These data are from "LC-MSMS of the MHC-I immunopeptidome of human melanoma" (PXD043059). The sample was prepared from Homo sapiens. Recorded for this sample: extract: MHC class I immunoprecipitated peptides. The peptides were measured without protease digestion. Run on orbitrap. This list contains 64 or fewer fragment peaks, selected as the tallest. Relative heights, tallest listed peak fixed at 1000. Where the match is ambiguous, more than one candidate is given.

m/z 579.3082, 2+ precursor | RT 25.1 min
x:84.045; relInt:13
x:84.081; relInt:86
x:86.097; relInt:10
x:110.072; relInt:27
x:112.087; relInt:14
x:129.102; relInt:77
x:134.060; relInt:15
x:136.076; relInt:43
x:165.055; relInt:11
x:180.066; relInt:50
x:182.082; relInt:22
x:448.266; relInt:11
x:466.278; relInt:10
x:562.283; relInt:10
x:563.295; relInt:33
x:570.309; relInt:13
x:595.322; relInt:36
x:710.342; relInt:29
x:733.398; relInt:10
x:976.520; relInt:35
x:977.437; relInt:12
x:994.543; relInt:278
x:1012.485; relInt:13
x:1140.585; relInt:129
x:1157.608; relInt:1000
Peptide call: unidentified
Precursor neutral mass: 1156.602 Da